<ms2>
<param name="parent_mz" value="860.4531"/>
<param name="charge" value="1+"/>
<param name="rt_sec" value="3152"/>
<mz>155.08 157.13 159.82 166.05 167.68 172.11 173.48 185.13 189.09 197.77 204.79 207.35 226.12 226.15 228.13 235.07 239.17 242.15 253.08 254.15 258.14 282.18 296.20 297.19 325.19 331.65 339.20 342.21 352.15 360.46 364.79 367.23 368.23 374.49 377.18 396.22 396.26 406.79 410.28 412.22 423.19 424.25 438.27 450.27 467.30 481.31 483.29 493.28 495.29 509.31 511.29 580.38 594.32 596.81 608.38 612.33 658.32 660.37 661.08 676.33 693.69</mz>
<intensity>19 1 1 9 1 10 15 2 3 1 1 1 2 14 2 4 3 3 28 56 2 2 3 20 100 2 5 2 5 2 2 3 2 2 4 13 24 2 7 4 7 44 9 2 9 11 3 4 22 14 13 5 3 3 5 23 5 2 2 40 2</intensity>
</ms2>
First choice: ALPGVAVSM[Oxidation] - high, 99%
Elemental formula: C37H65N9O12S | Calculated monoisotopic mass: 859.4473 Da | Error: -1.8 ppm | Explained intensity: 66% | Bonds covered: 7 of 8 | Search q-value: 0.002 | From protein: Cytochrome c oxidase subunit 6A1, mitochondrial (COX6A1, P12074) | Measured neutral mass: 859.446 Da | Residues whose order the peaks leave open: A1-L2
Fragment matches: {"166.05": "y1", "253.08": "y2", "352.15": "y3", "423.19": "y4", "676.33": "y7", "185.13": "b2", "282.18": "b3", "339.20": "b4", "438.27": "b5", "509.31": "b6", "608.38": "b7", "189.09": "y2-CH4SO", "235.07": "y2-H2O", "612.33": "y7-CH4SO", "658.32": "y7-H2O", "157.13": "a2", "410.28": "a5", "481.31": "a6", "580.38": "a7", "228.13": "int. GVA", "254.15": "int. PGV", "258.14": "int. AVS", "325.19": "int. PGVA", "367.23": "int. LPGV", "424.25": "int. PGVAV", "511.29": "int. PGVAVS"}

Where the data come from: Species sampled: Homo sapiens. Recorded for this sample: run type: fraction series; strain: SK-N-MC expressing HLA-A*02:01; material: cells; health: Ewing sarcoma; treatment: untreated; extract: HLA class I peptides (bb7.2 immunoprecipitation); fraction: 10. Protease digestion: not performed. The instrument used was Orbitrap Fusion.